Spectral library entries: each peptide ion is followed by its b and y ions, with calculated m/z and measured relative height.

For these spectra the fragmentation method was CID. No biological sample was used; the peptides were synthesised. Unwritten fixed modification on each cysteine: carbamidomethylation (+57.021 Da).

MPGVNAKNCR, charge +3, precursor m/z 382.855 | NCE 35
168.078(0.001) y(2)^2
175.119(0.003) y(1)
225.100(0.001) y(3)^2
229.101(0.006) b(2)
286.122(0.002) b(3)
289.147(0.001) y(4)^2
324.666(0.002) y(5)^2
335.150(0.003) y(2)
349.686(0.003) b(7)^2
431.222(0.004) y(7)^2
449.193(0.007) y(3)
459.732(0.123) y(8)^2
508.259(1.000) y(9)^2
570.270(0.002) b(6)
577.287(0.001) y(4)
648.325(0.001) y(5)
698.365(0.001) b(7)
762.368(0.001) y(6)
861.436(0.001) y(7)
918.457(0.001) y(8)

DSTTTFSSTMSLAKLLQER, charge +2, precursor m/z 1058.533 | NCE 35
405.162(0.060) b(4)
432.220(0.060) y(3)
506.209(0.211) b(5)
529.322(0.031) y(9)^2
545.304(0.194) y(4)
645.366(0.045) y(11)^2
653.278(0.028) b(6)
658.388(0.197) y(5)
729.843(0.076) b(14)^2
732.398(0.047) y(13)^2
740.310(0.022) b(7)
786.385(0.312) b(15)^2
786.483(0.312) y(6)
805.932(0.145) y(14)^2
827.342(0.068) b(8)
856.456(0.144) y(15)^2
857.520(0.343) y(7)
906.956(0.138) b(17)^2
906.980(0.138) y(16)^2
928.389(0.605) b(9)
957.504(0.084) y(17)^2
970.604(0.195) y(8)
971.477(0.157) b(18)^2
1001.020(1.000) y(18)^2
1059.430(0.004) b(10)
1146.462(0.045) b(11)
1188.677(0.163) y(10)
1259.546(0.084) b(12)
1289.725(0.154) y(11)
1330.583(0.063) b(13)
1376.757(0.241) y(12)
1458.678(0.017) b(14)
1463.789(0.229) y(13)
1571.762(0.109) b(15)
1610.857(0.152) y(14)
1684.846(0.012) b(16)
1711.905(0.081) y(15)
1812.905(0.023) b(17)
1812.952(0.023) y(16)
1914.000(0.004) y(17)
1941.947(0.072) b(18)

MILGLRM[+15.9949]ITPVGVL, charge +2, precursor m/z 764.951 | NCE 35
231.170(0.005) y(2)
245.132(0.011) b(2)
288.192(0.008) y(3)
358.216(0.005) b(3)
387.260(0.013) y(4)
415.237(0.006) b(4)
416.233(0.002) b(7)^2
472.775(0.002) b(8)^2
484.313(0.336) y(5)
501.294(0.005) y(9)^2
523.298(0.019) b(9)^2
528.321(0.016) b(5)
557.836(0.010) y(10)^2
571.825(0.042) b(10)^2
585.361(0.146) y(6)
586.347(0.041) y(11)^2
621.359(0.104) b(11)^2
642.889(0.227) y(12)^2
649.870(0.281) b(12)^2
684.423(0.030) b(6)
698.445(0.099) y(7)
699.404(1.000) b(13)^2
699.431(1.000) y(13)^2
831.458(0.007) b(7)
845.480(0.010) y(8)
944.542(0.173) b(8)
1001.581(0.030) y(9)
1045.590(0.617) b(9)
1114.665(0.007) y(10)
1142.642(0.008) b(10)
1171.687(0.020) y(11)
1241.711(0.066) b(11)
1284.771(0.013) y(12)
1298.732(0.019) b(12)
1397.801(0.001) b(13)
1397.855(0.001) y(13)

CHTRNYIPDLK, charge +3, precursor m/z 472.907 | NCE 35
147.113(0.041) y(1)
188.116(0.002) y(3)^2
200.076(0.006) b(3)^2
236.642(0.008) y(4)^2
260.197(0.697) y(2)
278.126(0.014) b(4)^2
293.184(0.003) y(5)^2
298.097(0.047) b(2)
335.148(0.018) b(5)^2
374.716(0.008) y(6)^2
375.224(0.021) y(3)
399.145(0.024) b(3)
416.680(0.306) b(6)^2
431.737(0.020) y(7)^2
472.277(0.001) y(4)
473.222(0.002) b(7)^2
521.748(0.015) b(8)^2
555.246(0.014) b(4)
560.311(0.115) y(9)^2
579.261(1.000) b(9)^2
585.361(0.030) y(5)
628.841(0.021) y(10)^2
635.803(0.034) b(10)^2
669.289(0.018) b(5)
748.424(0.005) y(6)
832.352(0.062) b(6)
862.467(0.008) y(7)
945.436(0.124) b(7)
1157.516(0.002) b(9)

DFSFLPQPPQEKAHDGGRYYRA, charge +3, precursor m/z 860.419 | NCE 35
246.156(0.001) y(2)
263.103(0.007) b(2)
350.135(0.006) b(3)
393.206(0.002) y(6)^2
409.219(0.006) y(3)
421.717(0.041) y(7)^2
479.230(0.046) y(8)^2
497.203(0.012) b(4)
572.283(0.011) y(4)
583.279(0.022) y(10)^2
610.287(0.049) b(5)
647.326(0.015) y(11)^2
707.340(0.007) b(6)
707.854(0.007) b(12)^2
728.384(0.013) y(5)
743.372(0.023) b(13)^2
775.877(0.016) y(13)^2
785.405(0.018) y(6)
811.902(0.030) b(14)^2
824.403(0.098) y(14)^2
835.398(0.026) b(7)
842.427(0.165) y(7)
869.415(0.007) b(15)^2
872.929(0.207) y(15)^2
897.926(0.007) b(16)^2
936.959(0.019) y(16)^2
957.454(0.012) y(8)
985.485(1.000) y(17)^2
1004.487(0.007) b(18)^2
1029.504(0.005) b(9)
1042.027(0.102) y(18)^2
1094.513(0.007) y(9)
1115.561(0.031) y(19)^2
1157.563(0.004) b(10)
1159.077(0.043) y(20)^2
1165.550(0.006) y(10)
1167.551(0.012) b(20)^2
1232.611(0.006) y(21)^2
1286.605(0.005) b(11)
1293.645(0.005) y(11)
1414.700(0.002) b(12)
1422.687(0.001) y(12)
1485.737(0.001) b(13)
1550.746(0.001) y(13)
1622.796(0.001) b(14)
1737.823(0.006) b(15)
1744.851(0.001) y(15)
1872.910(0.001) y(16)

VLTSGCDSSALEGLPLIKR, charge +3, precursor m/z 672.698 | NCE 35
208.653(0.001) y(3)^2
213.160(0.030) b(2)
265.195(0.001) y(4)^2
303.214(0.002) y(2)
313.721(0.033) y(5)^2
314.207(0.033) b(3)
370.263(0.003) y(6)^2
398.774(0.009) y(7)^2
401.239(0.004) b(4)
416.298(0.003) y(3)
458.261(0.006) b(5)
463.295(0.008) y(8)^2
529.382(0.006) y(4)
555.356(0.005) y(10)^2
618.292(0.006) b(6)
626.435(0.061) y(5)
642.388(0.020) y(12)^2
699.901(0.011) y(13)^2
733.319(0.004) b(7)
739.519(0.004) y(6)
779.917(0.069) y(14)^2
796.540(0.021) y(7)
808.427(0.181) y(15)^2
820.351(0.006) b(8)
851.943(0.235) y(16)^2
902.467(1.000) y(17)^2
907.383(0.016) b(9)
921.487(0.002) b(18)^2
925.583(0.010) y(8)
959.009(0.015) y(18)^2
978.420(0.001) b(10)
1038.667(0.003) y(9)
1091.504(0.001) b(11)
1109.704(0.002) y(10)
1196.736(0.001) y(11)
1220.546(0.001) b(12)
1277.568(0.001) b(13)
1283.768(0.001) y(12)
1390.652(0.001) b(14)
1600.789(0.001) b(16)

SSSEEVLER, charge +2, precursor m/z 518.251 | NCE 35
175.071(0.284) b(2)
175.119(0.284) y(1)
262.103(0.029) b(3)
304.162(0.409) y(2)
323.182(0.008) y(5)^2
387.703(0.020) y(6)^2
391.146(0.166) b(4)
417.246(0.842) y(3)
431.219(0.405) y(7)^2
474.735(0.284) y(8)^2
520.189(0.002) b(5)
619.257(0.249) b(6)
645.357(1.000) y(5)
732.341(0.150) b(7)
774.399(0.701) y(6)
861.384(0.891) b(8)
861.431(0.891) y(7)
948.463(0.020) y(8)